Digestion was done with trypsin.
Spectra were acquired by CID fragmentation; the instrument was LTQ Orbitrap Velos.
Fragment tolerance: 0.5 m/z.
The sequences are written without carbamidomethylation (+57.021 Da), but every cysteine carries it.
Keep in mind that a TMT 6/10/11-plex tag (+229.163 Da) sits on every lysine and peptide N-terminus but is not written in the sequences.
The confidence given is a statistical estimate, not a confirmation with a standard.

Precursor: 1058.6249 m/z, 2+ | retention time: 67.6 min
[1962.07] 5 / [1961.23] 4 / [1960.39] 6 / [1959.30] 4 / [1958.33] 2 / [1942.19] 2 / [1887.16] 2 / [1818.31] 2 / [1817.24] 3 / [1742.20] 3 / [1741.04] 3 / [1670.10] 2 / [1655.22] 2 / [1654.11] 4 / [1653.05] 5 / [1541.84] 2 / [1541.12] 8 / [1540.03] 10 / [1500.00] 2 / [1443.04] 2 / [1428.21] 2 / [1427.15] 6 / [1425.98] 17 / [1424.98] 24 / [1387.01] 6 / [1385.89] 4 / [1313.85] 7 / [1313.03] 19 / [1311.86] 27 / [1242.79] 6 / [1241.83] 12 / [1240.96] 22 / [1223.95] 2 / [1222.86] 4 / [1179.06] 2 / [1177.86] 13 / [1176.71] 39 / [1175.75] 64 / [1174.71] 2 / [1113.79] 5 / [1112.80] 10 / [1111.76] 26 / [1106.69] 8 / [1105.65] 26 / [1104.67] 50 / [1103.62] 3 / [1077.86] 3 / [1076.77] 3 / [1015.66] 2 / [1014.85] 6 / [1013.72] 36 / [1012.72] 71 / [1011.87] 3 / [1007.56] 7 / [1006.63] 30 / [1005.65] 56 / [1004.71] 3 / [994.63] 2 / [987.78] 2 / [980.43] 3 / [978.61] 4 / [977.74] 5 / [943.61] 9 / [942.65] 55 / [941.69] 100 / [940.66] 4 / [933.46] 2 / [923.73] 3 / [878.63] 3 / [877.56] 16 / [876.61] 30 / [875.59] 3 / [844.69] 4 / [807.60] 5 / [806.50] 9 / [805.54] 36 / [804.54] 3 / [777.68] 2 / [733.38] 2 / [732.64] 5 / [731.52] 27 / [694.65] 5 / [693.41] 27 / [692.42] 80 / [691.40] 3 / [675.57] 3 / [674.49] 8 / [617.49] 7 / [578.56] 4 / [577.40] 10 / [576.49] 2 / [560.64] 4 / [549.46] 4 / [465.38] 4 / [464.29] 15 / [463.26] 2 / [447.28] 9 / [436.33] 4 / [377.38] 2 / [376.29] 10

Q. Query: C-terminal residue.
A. Lysine, symbol K.

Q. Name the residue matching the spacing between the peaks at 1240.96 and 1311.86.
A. Gap of 70.90 observed, consistent with residue mass 71.04 for alanine (A).

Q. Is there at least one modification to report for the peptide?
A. No.

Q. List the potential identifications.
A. AYIDIAEVAPIGGGLAK (prob. 99%)

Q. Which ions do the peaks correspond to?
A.
y1: 376.29
y4: 617.49
y6: 731.52
y7: 844.69
y8: 941.69
y9: 1012.72
y10: 1111.76
y11: 1240.96
y12: 1311.86
y13: 1424.98
y14: 1540.03
y15: 1653.05
b2: 464.29
b3: 577.40
b4: 692.42
b5: 805.54
b6: 876.61
b7: 1005.65
b8: 1104.67
b9: 1175.75
b11: 1385.89
b13: 1500.00
b15: 1670.10
b16: 1741.04
y8-H2O: 923.73
y11-H2O: 1222.86
a2: 436.33
a3: 549.46
a5: 777.68
a7: 977.74
a8: 1076.77
y2 or b2-NH3: 447.28
y5 or b4-H2O: 674.49
y1 isotope: 377.38
b2 isotope: 465.38
b3 isotope: 578.56
b4 isotope: 693.41
y6 isotope: 732.64
b5 isotope: 806.50
b6 isotope: 877.56
y8 isotope: 942.65
b7 isotope: 1006.63
y9 isotope: 1013.72
b8 isotope: 1105.65
y10 isotope: 1112.80
b9 isotope: 1176.71
y11-H2O isotope: 1223.95
y11 isotope: 1241.83
y12 isotope: 1313.03
y13 isotope: 1425.98
y14 isotope: 1541.12
y15 isotope: 1654.11
b16 isotope: 1742.20

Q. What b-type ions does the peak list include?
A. b2, b3, b4, b5, b6, b7, b8, b9, b11, b13, b15 and b16.